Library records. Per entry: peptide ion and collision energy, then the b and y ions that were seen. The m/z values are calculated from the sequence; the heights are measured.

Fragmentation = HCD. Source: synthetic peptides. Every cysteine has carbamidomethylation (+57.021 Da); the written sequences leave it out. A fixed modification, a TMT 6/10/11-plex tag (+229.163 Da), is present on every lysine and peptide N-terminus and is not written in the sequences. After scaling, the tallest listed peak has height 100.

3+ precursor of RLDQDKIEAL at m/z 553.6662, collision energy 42
1) 132.102 18 [y1]
2) 193.639 10 [b1(2+)]
3) 203.139 9 [y2]
4) 250.181 2 [b2(2+)]
5) 307.695 100 [b3(2+)]
6) 371.724 5 [b4(2+)]
7) 386.271 8 [b1]
8) 429.238 58 [b5(2+)]
9) 499.355 2 [b2]
10) 607.867 11 [b6(2+)]
11) 614.382 17 [b3]
12) 664.409 4 [b7(2+)]
13) 728.930 9 [b8(2+)]
14) 742.441 3 [b4]
15) 802.524 7 [y5]
16) 857.468 18 [b5]
17) 917.551 2 [y6]
18) 1045.609 4 [y7]

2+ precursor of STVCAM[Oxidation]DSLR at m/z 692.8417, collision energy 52
1) 175.119 100 [y1]
2) 288.203 19 [y2]
3) 317.202 37 [b1]
4) 375.235 63 [y3]
5) 418.250 65 [b2]
6) 490.262 9 [y4]
7) 517.318 39 [b3]
8) 677.349 23 [b4]
9) 748.386 7 [b5]

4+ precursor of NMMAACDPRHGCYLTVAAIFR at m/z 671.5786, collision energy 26
1) 175.119 4 [y1]
2) 322.187 4 [y2]
3) 435.271 11 [y3]
4) 475.254 4 [b2]
5) 506.309 39 [y4]
6) 544.235 25 [b12(3+)]
7) 577.346 100 [y5]
8) 598.590 43 [b13(3+)]
9) 606.294 7 [b3]
10) 636.284 36 [b14(3+)]
11) 669.967 43 [b15(3+)]
12) 676.414 61 [y6]
13) 702.990 7 [b16(3+)]
14) 726.669 14 [b17(3+)]
15) 748.368 7 [b5]
16) 750.348 4 [b18(3+)]
17) 777.462 82 [y7]
18) 815.849 14 [b12(2+)]
19) 830.941 21 [y14(2+)]
20) 890.546 14 [y8]
21) 897.381 25 [b13(2+)]
22) 953.923 14 [b14(2+)]
23) 968.469 7 [y16(2+)]
24) 1003.988 4 [y17(2+)]
25) 1004.447 14 [b15(2+)]
26) 1023.426 36 [b7]
27) 1053.609 4 [y9]

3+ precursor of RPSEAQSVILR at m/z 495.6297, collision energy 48
1) 175.119 100 [y1]
2) 193.639 8 [b1(2+)]
3) 285.682 5 [b3(2+)]
4) 288.203 21 [y2]
5) 350.203 21 [b4(2+)]
6) 385.722 17 [b5(2+)]
7) 386.271 12 [b1]
8) 401.287 24 [y3]
9) 449.751 54 [b6(2+)]
10) 483.324 1 [b2]
11) 493.267 37 [b7(2+)]
12) 500.355 12 [y4]
13) 542.801 5 [b8(2+)]
14) 570.356 3 [b3]
15) 587.388 32 [y5]
16) 699.399 11 [b4]
17) 715.446 7 [y6]
18) 770.436 7 [b5]
19) 786.483 8 [y7]
20) 898.494 5 [b6]
21) 915.526 2 [y8]
22) 985.526 9 [b7]
23) 1002.558 3 [y9]
24) 1084.595 2 [b8]
25) 1099.611 5 [y10]

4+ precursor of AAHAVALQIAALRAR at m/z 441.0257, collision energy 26
1) 255.155 69 [b3(2+)]
2) 290.674 52 [b4(2+)]
3) 340.208 21 [b5(2+)]
4) 372.244 17 [b2]
5) 375.727 17 [b6(2+)]
6) 385.753 7 [y7(2+)]
7) 449.783 17 [y8(2+)]
8) 496.298 3 [b8(2+)]
9) 506.325 31 [y9(2+)]
10) 509.303 17 [b3]
11) 541.843 100 [y10(2+)]
12) 580.340 7 [b4]
13) 591.378 59 [y11(2+)]
14) 626.896 34 [y12(2+)]

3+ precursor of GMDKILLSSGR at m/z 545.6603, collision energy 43
1) 175.119 90 [y1]
2) 232.140 14 [y2]
3) 287.192 22 [b1]
4) 319.172 15 [y3]
5) 406.204 38 [y4]
6) 418.232 13 [b2]
7) 445.762 81 [b4(2+)]
8) 502.304 96 [b5(2+)]
9) 519.289 36 [y5]
10) 533.259 100 [b3]
11) 551.861 69 [y8(2+)]
12) 558.846 100 [b6(2+)]
13) 609.374 7 [y9(2+)]
14) 615.388 36 [b7(2+)]
15) 632.373 45 [y6]
16) 658.904 14 [b8(2+)]
17) 674.895 8 [y10(2+)]
18) 730.931 26 [b10(2+)]
19) 745.457 20 [y7]